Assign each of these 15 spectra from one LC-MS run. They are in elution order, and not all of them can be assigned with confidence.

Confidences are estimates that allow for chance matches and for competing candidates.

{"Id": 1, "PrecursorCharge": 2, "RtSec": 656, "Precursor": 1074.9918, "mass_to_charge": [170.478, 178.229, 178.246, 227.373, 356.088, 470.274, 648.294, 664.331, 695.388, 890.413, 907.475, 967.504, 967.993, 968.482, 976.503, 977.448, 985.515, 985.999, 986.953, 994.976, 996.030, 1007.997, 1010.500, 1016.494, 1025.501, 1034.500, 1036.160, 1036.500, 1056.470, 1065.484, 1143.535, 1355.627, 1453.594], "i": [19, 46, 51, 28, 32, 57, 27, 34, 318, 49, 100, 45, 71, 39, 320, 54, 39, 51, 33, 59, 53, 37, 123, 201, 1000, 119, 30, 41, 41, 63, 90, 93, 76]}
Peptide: GHAGGQRPEPSS(+79.97)PDGPAPPTR isolated at M+1 - 0.85; alternatively GHAGGQRPEPS(+79.97)SPDGPAPPTR isolated at M+1 - 0.05
Order not fixed by the main ion series: G1-H2, A3-R7, P8-S12, P13-D14, G15-A17, P18-R21
What each peak is under the best match: {"parent-H3PO4²⁺": 1025.501, "y10-H3PO4": 976.503, "y7": 695.388, "y9": 907.475, "b14-H3PO4": 1355.627, "b12-H3PO4": 1143.535, "b14": 1453.594, "parent-H2O²⁺": 1065.484, "y4": 470.274, "y19²⁺": 977.448, "y10-H2O": 1056.470, "b7": 664.331}

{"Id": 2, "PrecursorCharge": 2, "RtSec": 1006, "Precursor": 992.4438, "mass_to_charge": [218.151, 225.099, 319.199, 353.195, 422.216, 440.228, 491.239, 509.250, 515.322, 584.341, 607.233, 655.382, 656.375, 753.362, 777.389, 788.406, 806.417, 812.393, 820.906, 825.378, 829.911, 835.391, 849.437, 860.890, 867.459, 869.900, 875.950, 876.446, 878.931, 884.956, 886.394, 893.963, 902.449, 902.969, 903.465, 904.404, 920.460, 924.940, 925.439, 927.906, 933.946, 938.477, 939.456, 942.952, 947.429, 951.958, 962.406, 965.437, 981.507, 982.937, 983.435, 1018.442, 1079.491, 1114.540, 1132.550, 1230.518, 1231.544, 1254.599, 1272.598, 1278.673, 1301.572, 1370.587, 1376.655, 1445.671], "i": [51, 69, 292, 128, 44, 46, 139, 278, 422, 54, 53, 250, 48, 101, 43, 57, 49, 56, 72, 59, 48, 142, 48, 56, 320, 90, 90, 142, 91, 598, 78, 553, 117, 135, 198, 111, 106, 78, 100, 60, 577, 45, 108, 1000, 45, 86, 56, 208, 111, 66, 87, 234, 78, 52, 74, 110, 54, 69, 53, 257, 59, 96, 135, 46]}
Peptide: KSHSS(+79.97)PSLNPDAS(+79.97)PVTAK isolated at M+1 - 0.98
Order not fixed by the main ion series: S2-H3, P6-L8, P10-D11, P14-V15, A17-K18
What each peak is: {"parent-H3PO4²⁺": 942.952, "y5": 515.322, "y9-H3PO4": 867.459, "y3": 319.199, "b5-H3PO4": 509.250, "y13-H3PO4": 1278.673, "y7-H3PO4": 655.382, "b9": 1018.442, "y9": 965.437, "y16-H3PO4²⁺": 835.391, "y13": 1376.655, "b3": 353.195, "y10-H3PO4": 981.507, "b8": 904.404, "b11": 1230.518, "b9-H3PO4": 920.460, "y7": 753.362, "b13-H3PO4": 1370.587, "b17-H3PO4²⁺": 869.900, "parent-NH3²⁺": 983.435, "y10": 1079.491, "b8-H2O": 886.394, "b11-H3PO4": 1132.550, "int SH": 225.099, "parent-H2O²⁺": 982.937, "y17²⁺": 927.906, "b12": 1301.572, "y6-H3PO4": 584.341, "b5": 607.233, "y2": 218.151, "b8-H3PO4": 806.417, "y14-H3PO4": 1445.671, "b4": 440.228, "y9-H2O": 947.429, "b4-H2O": 422.216}

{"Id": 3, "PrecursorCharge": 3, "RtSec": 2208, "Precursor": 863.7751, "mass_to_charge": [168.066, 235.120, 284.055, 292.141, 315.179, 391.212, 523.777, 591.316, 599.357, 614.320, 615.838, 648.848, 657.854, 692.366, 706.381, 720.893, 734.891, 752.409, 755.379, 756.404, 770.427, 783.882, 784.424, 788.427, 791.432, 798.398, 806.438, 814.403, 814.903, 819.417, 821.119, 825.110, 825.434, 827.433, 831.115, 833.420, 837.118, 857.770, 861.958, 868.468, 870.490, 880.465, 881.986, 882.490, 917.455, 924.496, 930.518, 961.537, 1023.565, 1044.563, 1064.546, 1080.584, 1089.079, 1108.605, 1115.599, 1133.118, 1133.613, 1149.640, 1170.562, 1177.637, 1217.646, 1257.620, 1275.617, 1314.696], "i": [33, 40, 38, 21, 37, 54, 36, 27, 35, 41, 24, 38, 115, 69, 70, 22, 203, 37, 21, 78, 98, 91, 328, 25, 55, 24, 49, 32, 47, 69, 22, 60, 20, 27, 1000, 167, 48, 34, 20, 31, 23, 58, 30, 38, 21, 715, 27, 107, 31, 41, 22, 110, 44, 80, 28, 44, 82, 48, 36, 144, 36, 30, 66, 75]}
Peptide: ASRPLSAS(+79.97)QPSLPHGVPAPSPAASAR - 0.45; alternatively ASRPLS(+79.97)ASQPSLPHGVPAPSPAASAR - 0.40; alternatively other - 0.15
What each peak is under the best match: {"parent-H3PO4³⁺": 831.115, "y10": 924.496, "b16-H3PO4²⁺": 784.424, "b15-H3PO4²⁺": 734.891, "b16²⁺": 833.420, "b12-H3PO4": 1177.637, "y14²⁺": 657.854, "y12": 1080.584, "b15²⁺": 783.882, "y8": 756.404, "y14": 1314.696, "b14-H3PO4²⁺": 706.381, "b12": 1275.617, "b9-H3PO4": 880.465, "int PHGV": 391.212, "y17²⁺": 806.438, "y23-H3PO4²⁺": 1089.079, "b22-H3PO4²⁺": 1044.563, "int PH": 235.120, "y14-H2O²⁺": 648.848, "b3": 315.179, "b8-H3PO4": 752.409, "y13": 1217.646, "parent-H2O³⁺": 857.770, "b18-H3PO4²⁺": 868.468, "y11": 1023.565, "b11-H3PO4": 1064.546, "b18²⁺": 917.455, "int PHG": 292.141, "y18-NH3²⁺": 861.958}

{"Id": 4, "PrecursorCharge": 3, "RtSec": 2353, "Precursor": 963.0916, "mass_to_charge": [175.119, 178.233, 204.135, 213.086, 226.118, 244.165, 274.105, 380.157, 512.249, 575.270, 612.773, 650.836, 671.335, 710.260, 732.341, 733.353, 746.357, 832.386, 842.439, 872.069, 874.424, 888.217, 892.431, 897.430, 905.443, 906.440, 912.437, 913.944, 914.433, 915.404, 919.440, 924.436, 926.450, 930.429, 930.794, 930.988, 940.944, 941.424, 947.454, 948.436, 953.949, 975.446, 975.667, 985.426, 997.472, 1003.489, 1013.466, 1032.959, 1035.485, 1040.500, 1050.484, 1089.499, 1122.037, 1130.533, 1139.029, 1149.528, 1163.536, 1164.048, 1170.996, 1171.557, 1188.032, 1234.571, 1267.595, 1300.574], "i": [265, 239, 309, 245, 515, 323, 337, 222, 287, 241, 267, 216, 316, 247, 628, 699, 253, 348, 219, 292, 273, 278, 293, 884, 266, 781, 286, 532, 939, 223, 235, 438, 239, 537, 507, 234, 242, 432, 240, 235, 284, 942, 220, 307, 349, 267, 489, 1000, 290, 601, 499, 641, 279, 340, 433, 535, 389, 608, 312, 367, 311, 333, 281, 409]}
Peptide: SGETN(+0.98)GYLDGTQAEPAAGPRT(+79.97)PETAMGK - 0.90
Order not fixed by the main ion series: S1-E3, T4-Y7, G10-Q12, A13-E14, P15-A17, G18-T21, P22-M26, G27-K28
What each peak is: {"y20²⁺": 1032.959, "y19²⁺": 975.446, "y7": 733.353, "y21²⁺": 1089.499, "y14²⁺": 732.341, "y21-H3PO4²⁺": 1040.500, "parent-H3PO4³⁺": 930.429, "y10-H2O": 1149.528, "int AGP": 226.118, "y16²⁺": 832.386, "b3": 274.105, "y2": 204.135, "y22-H3PO4²⁺": 1122.037, "y11²⁺": 612.773, "b7": 710.260, "y10-H2O²⁺": 575.270, "y19-H3PO4²⁺": 926.450}

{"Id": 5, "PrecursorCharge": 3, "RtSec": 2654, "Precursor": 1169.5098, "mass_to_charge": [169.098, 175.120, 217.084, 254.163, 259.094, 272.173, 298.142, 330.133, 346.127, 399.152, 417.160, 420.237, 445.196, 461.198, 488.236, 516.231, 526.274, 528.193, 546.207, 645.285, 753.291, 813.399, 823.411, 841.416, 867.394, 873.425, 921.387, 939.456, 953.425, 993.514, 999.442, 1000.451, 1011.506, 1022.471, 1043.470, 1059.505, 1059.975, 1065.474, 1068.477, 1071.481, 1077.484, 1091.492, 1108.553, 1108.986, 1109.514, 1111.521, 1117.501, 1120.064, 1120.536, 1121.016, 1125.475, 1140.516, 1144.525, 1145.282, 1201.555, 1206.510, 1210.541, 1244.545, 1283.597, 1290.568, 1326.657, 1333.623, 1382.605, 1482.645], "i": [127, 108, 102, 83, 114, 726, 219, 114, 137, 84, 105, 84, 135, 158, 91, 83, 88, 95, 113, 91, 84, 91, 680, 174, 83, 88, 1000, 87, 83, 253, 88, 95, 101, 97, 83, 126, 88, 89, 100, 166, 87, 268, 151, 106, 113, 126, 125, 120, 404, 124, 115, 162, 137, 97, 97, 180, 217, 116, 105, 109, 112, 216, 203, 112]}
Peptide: VSEEAES(+79.97)QQWDTSKGDQVSQN(+0.98)GLPAEQGS(+79.97)PR isolated at M+1 - 0.50; alternatively VSEEAESQQWDTSKGDQVS(+79.97)QNGLPAEQGS(+79.97)PR isolated at M+2 - 0.35; alternatively other - 0.15
What each peak is under the best match: {"y8": 921.387, "y2": 272.173, "y8-H3PO4": 823.411, "y10": 1091.492, "y10-H3PO4": 993.514, "b3-H2O": 298.142, "y22-H2O²⁺": 1210.541, "y11": 1206.510, "y8²⁺": 461.198, "y11-H3PO4": 1108.553, "int SEE": 346.127, "b4": 445.196, "b2-H2O": 169.098, "y21-H2O²⁺": 1117.501, "int EE": 259.094, "int EEA": 330.133, "y1": 175.120, "int SE": 217.084, "a5": 488.236, "y5-H3PO4": 526.274, "y20-H2O²⁺": 1059.975, "y6": 753.291, "y2-H2O": 254.163, "b5": 516.231}

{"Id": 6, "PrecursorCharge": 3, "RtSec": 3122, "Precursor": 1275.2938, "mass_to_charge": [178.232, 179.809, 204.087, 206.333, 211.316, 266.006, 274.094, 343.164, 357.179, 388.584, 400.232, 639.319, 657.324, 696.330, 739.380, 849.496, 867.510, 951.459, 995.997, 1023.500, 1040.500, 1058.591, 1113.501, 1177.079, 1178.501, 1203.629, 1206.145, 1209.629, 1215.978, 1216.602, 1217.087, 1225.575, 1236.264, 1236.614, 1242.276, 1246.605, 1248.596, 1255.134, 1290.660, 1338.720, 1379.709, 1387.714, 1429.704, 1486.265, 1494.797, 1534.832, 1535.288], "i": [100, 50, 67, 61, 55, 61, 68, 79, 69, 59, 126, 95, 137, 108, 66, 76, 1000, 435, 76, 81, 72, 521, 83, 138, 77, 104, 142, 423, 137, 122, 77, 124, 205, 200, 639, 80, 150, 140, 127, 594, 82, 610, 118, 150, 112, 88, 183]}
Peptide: GEGVSQVGPGT(+79.97)PPAPES(+79.97)PRKPISGVQGNDPGISLPQR isolated at M+1 - 0.35; alternatively GEGVS(+79.97)QVGPGTPPAPES(+79.97)PRKPISGVQGNDPGISLPQR isolated at M+1 - 0.20; alternatively other - 0.45
What each peak is under the best match: {"y8": 867.510, "y26²⁺": 1387.714, "y26-H3PO4²⁺": 1338.720, "y20²⁺": 1058.591, "b11-H3PO4": 951.459, "y23-H3PO4²⁺": 1206.145, "y23²⁺": 1255.134, "b7": 657.324, "y24²⁺": 1290.660, "y3": 400.232, "b14-H3PO4": 1216.602, "b8-H2O": 696.330, "b7-H2O": 639.319, "b4": 343.164, "y8-H2O": 849.496}

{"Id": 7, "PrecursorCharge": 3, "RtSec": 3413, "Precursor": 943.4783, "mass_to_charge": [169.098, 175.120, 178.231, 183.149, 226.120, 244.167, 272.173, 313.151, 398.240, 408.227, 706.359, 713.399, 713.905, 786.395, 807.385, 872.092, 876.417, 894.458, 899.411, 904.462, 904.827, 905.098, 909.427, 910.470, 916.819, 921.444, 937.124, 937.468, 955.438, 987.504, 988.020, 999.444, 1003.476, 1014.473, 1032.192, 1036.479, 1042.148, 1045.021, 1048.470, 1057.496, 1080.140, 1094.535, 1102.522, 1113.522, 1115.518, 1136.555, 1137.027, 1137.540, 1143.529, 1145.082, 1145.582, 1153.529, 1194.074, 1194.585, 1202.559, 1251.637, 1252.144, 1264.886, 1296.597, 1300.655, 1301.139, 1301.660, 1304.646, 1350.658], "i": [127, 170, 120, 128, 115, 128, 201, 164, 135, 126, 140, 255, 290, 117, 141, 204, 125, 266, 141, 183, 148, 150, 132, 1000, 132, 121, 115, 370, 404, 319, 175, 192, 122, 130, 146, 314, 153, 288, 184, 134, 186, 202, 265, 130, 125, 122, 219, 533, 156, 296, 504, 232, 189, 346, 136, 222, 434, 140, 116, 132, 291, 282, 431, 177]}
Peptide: KVNVTVDYIRPAS(+79.97)PATETVPAFSER isolated at M+1 - 0.45; alternatively other - 0.55
What each peak is: {"parent-H3PO4³⁺": 910.470, "b21²⁺": 1145.582, "y23-H3PO4²⁺ M+1": 1252.144, "y12": 1304.646, "parent-NH3³⁺": 937.468, "y21²⁺ M+1": 1194.585, "y18-H3PO4²⁺": 987.504, "y18²⁺": 1036.479, "y21-H3PO4²⁺": 1145.082, "b13-H3PO4²⁺ M+1": 713.905, "y19-H3PO4²⁺": 1045.021, "b13-H3PO4²⁺": 713.399, "y23-H3PO4²⁺": 1251.637, "y20-H3PO4²⁺": 1094.535, "y21²⁺": 1194.074, "y1": 175.120, "y20²⁺": 1143.529, "y6": 706.359, "b18-NH3²⁺": 1003.476, "y10": 1136.555, "parent-H2O³⁺": 937.124}

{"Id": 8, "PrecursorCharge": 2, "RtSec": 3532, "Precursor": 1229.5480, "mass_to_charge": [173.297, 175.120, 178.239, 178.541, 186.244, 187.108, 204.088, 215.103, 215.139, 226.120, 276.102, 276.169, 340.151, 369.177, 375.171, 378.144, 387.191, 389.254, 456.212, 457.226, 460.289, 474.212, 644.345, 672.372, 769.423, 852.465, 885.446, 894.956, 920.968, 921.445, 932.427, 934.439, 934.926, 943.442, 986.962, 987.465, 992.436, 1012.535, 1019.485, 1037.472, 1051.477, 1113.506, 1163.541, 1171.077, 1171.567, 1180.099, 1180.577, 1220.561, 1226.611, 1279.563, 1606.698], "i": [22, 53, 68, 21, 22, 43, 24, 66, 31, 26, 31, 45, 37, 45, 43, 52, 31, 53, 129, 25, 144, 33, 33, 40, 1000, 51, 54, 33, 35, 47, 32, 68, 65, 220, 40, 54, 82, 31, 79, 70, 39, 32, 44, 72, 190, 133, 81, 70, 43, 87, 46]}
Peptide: DVATSPIS(+79.97)PTENNTT(+79.97)PPDALTR isolated at M+1 - 0.95
Order not fixed by the main ion series: D1-V2, A3-T4, P6-S8, P9-E11, T14-T15, P17-D18
What each peak is: {"y7": 769.423, "y17-H3PO4²⁺": 943.442, "y4": 460.289, "b5-H2O": 456.212, "y11": 1279.563, "y17²⁺": 992.436, "y19-H3PO4²⁺": 1037.472, "b2": 215.103, "y18-H3PO4²⁺ M+1": 987.465, "y1": 175.120, "y3": 389.254, "int PIS(+79.97)": 378.144, "y8-H3PO4": 852.465, "y14": 1606.698, "y2": 276.169, "b4-H2O": 369.177, "a2": 187.108, "y6": 672.372, "y18-H3PO4²⁺": 986.962, "y9": 1051.477, "b5": 474.212, "y8-H2O": 932.427, "int LT": 215.139, "b4": 387.191}

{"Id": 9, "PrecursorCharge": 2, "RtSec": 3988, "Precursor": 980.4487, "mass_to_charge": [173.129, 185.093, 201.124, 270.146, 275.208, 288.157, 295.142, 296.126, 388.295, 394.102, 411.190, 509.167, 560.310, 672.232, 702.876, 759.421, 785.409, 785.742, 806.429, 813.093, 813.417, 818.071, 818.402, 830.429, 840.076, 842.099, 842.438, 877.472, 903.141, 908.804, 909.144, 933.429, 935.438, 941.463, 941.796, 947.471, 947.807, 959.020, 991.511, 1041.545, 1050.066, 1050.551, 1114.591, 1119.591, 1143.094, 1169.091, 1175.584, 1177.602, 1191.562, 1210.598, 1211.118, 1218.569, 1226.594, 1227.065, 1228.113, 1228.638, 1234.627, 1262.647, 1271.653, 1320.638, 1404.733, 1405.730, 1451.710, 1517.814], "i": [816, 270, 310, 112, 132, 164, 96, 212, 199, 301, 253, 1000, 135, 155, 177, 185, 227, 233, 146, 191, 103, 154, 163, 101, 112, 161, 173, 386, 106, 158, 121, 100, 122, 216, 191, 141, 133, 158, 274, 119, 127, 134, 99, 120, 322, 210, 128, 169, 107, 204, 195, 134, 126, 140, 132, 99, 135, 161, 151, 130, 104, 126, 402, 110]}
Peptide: LFQKLEEN(+0.98)GDLYPES(+79.97)P - 0.45; alternatively LFQKLEENGDLYPES(+79.97)P isolated at M+1 - 0.10; alternatively other - 0.45
What each peak is under the best match: {"y4": 509.167, "b12": 1451.710, "y3-H2O": 394.102, "y2-H3PO4": 185.093, "y4-H3PO4": 411.190, "y5": 672.232}

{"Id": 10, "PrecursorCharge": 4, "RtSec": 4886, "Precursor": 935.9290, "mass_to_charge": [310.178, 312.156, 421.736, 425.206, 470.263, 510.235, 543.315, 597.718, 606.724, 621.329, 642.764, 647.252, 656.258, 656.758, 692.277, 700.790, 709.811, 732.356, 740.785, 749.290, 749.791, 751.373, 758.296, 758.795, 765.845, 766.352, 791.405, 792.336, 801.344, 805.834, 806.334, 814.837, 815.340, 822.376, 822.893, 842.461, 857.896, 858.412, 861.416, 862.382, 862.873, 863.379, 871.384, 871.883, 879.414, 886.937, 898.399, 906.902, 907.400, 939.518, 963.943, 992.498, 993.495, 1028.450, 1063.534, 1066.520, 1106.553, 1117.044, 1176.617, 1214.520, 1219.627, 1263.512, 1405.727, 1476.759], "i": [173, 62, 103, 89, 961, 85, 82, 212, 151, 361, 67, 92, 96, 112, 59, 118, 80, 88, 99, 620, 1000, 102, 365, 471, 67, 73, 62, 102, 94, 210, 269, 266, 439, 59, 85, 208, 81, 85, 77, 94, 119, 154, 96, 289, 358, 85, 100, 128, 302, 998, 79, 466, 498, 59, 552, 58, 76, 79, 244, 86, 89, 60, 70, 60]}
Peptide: GHDLSPLASDILTNTSGSM(+15.99)DEGDDY(+79.97)LPPTTPAVEK isolated at M+1 - 0.45; alternatively GHDLSPLASDILTNTS(+79.97)GSM(+15.99)DEGDDYLPPTTPAVEK isolated at M+1 - 0.05; alternatively other - 0.50
What each peak is under the best match: {"y9": 939.518, "y9²⁺": 470.263, "y8": 842.461, "y8²⁺": 421.736, "b12": 1219.627, "b24-NH3²⁺": 1214.520, "b5": 510.235, "y5": 543.315, "b11": 1106.553, "b8": 791.405}

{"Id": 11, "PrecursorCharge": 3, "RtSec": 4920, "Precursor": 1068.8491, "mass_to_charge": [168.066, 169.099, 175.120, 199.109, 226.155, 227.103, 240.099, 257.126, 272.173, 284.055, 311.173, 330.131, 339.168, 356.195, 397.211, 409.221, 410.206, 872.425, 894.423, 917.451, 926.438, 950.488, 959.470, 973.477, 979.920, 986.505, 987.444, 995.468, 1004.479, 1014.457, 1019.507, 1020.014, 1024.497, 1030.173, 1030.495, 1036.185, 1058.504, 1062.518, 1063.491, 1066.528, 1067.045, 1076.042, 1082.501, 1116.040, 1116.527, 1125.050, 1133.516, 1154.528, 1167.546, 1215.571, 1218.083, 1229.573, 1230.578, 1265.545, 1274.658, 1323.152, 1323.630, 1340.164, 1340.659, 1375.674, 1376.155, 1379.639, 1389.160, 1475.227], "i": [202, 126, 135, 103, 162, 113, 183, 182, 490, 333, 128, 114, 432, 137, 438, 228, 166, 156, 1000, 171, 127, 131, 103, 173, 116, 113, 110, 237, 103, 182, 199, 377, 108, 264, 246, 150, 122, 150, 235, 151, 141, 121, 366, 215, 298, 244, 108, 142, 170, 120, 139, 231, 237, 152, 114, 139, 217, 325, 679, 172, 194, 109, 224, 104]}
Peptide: QQVAPMDDETGKELVLALYDYQEKS(+79.97)PR isolated at M+1 - 0.90
Order not fixed by the main ion series: A4-S25
What each peak is: {"y23-H3PO4²⁺ M+1": 1340.659, "y2": 272.173, "b3-NH3": 339.168, "y23-H3PO4²⁺": 1340.164, "b4-H2O": 409.221, "b2-NH3": 240.099, "b2": 257.126, "y24-H3PO4²⁺": 1375.674, "y9-H3PO4": 1167.546, "b4-NH3": 410.206, "b3": 356.195, "y1": 175.120, "y8-H3PO4": 1004.479}

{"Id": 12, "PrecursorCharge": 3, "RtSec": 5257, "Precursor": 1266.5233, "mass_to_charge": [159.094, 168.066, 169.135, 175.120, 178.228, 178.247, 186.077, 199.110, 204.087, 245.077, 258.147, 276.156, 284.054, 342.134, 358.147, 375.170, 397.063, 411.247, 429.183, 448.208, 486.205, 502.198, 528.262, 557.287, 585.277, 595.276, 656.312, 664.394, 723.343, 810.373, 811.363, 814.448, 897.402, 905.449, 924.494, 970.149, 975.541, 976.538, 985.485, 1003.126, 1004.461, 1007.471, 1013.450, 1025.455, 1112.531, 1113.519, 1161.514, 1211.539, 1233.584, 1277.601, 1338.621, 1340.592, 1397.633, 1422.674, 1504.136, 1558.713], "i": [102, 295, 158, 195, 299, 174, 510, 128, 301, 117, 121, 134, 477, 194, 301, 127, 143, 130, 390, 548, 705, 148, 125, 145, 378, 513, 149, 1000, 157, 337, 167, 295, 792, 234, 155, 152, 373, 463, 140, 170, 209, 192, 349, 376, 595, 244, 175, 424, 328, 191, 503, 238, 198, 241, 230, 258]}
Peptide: C(+57.02)TIAGVAYGHVPEPEDYGC(+57.02)S(+79.97)PDEWQSSQFGDEK isolated at M+2 - 0.90
Order not fixed by the main ion series: C1-I3, A4-D22, G30-D31, E32-K33
What each peak is: {"y8": 897.402, "y4": 448.208, "y5": 595.276, "y10": 1211.539, "y9": 1025.455, "y7": 810.373, "y11": 1340.592, "int PED": 342.134, "y14-H3PO4²⁺": 811.363, "y6": 723.343, "y2": 276.156, "b3": 375.170, "y2-H2O": 258.147, "W immonium": 159.094}

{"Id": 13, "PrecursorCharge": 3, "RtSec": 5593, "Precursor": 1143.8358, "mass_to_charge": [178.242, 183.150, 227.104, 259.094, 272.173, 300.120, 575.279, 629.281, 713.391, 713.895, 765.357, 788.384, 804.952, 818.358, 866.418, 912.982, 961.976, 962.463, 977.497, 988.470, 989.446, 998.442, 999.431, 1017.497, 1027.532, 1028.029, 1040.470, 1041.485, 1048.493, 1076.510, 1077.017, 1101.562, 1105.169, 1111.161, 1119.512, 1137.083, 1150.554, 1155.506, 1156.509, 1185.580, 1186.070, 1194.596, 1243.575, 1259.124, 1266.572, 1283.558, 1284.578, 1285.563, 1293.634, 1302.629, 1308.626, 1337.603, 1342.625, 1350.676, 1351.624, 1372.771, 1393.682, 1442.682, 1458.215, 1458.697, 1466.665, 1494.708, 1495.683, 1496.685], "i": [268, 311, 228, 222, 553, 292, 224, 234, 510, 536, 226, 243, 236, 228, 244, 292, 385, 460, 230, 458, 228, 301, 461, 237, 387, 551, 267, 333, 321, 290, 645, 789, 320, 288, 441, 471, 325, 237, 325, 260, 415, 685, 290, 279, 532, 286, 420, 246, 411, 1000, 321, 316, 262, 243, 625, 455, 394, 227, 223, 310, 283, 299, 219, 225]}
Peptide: S(+79.97)TEESLSEDAFTESELS(+79.97)PIREELLSSEPR isolated at M+2 - 0.25; alternatively STEES(+79.97)LSEDAFTESELS(+79.97)PIREELLSSEPR isolated at M+2 - 0.20; alternatively S(+79.97)TEESLSEDAFTES(+79.97)ELSPIREELLSSEPR isolated at M+2 - 0.10; alternatively ST(+79.97)EESLSEDAFTESELS(+79.97)PIREELLSSEPR isolated at M+2 - 0.05; alternatively other - 0.40
What each peak is under the best match: {"y18²⁺ M+1": 1077.017, "y2": 272.173, "y18-H3PO4²⁺ M+1": 1028.029, "y12²⁺ M+1": 713.895, "y12²⁺": 713.391, "y18-H3PO4²⁺": 1027.532, "b3-H3PO4": 300.120, "y18²⁺": 1076.510, "y20²⁺": 1185.580, "y13-NH3²⁺": 788.384, "b6-H3PO4": 629.281, "y5": 575.279}

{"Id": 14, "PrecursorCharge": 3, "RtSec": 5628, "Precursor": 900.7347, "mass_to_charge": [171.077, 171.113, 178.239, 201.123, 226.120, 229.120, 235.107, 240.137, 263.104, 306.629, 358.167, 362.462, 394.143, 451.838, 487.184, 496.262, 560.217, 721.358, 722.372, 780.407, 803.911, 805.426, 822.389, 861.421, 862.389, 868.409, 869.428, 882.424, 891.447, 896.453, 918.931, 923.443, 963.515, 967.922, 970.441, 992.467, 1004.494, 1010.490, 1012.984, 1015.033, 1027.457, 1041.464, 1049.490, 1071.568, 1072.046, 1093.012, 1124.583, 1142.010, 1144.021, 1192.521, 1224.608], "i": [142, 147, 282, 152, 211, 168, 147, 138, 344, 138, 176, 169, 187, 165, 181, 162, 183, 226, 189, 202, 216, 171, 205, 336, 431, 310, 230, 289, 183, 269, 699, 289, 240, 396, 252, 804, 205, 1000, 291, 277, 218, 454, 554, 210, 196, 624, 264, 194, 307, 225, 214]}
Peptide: DFMTT(+79.97)PPC(+57.02)ITTETISTTMENSLK isolated at M+2 - 0.60; alternatively DFMTTPPC(+57.02)IT(+79.97)TETISTTMENSLK isolated at M+2 - 0.10; alternatively DFMT(+79.97)TPPC(+57.02)ITTETISTTMENSLK isolated at M+2 - 0.10; alternatively DFMTTPPC(+57.02)ITT(+79.97)ETISTTMENSLK isolated at M+2 - 0.05; alternatively other - 0.15
What each peak is under the best match: {"y9": 1010.490, "y9-H2O": 992.467, "b2": 263.104, "y20-H2O²⁺": 1144.021, "y8": 923.443, "y6": 721.358, "y11": 1224.608, "y7": 822.389, "b3": 394.143, "a2": 235.107}

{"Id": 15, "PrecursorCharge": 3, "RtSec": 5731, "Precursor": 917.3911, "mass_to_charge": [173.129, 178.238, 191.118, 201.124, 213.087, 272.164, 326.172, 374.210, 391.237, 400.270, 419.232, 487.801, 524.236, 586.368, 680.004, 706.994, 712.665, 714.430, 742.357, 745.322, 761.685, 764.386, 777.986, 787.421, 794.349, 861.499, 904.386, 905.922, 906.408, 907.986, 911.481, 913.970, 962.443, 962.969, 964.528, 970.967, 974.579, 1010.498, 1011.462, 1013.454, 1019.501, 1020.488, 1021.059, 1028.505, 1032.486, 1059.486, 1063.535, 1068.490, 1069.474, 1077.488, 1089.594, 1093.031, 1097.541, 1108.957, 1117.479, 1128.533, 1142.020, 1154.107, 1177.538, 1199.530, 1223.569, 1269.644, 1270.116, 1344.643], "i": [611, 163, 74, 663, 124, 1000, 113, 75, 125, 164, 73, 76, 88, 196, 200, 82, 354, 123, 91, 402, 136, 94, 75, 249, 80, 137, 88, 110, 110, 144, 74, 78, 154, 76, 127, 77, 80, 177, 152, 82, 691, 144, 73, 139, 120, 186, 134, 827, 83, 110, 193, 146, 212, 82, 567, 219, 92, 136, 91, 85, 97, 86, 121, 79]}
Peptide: SLAFPDLS(+79.97)EGS(+79.97)S(+79.97)TEDLFQSVKPR - 0.40; alternatively SLAFPDLS(+79.97)EGSS(+79.97)T(+79.97)EDLFQSVKPR - 0.20; alternatively SLAFPDLS(+79.97)EGS(+79.97)ST(+79.97)EDLFQSVKPR - 0.15; alternatively SLAFPDLSEGS(+79.97)S(+79.97)T(+79.97)EDLFQSVKPR - 0.10; alternatively other - 0.15
What each peak is under the best match: {"b3": 272.164, "b2": 201.124, "a2": 173.129, "y19-H3PO4²⁺": 1117.479, "y5": 586.368, "y9": 1089.594, "y3": 400.270, "y7": 861.499, "a4": 391.237, "y6": 714.430, "int PDL": 326.172, "y18-H2O²⁺": 1108.957, "y8": 974.579, "y8²⁺": 487.801, "b4": 419.232}

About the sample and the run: The analysed material came from Mus musculus. Conditions of this sample: strain: C57; material: sensorimotor cortex homogenate; treatment: alpha-synuclein preformed fibrils; time: 3 months post-injection; extract: phosphopeptide enrichment (PolyMAC). The proteins had been digested by trypsin. These are HCD spectra acquired on Orbitrap Fusion Lumos.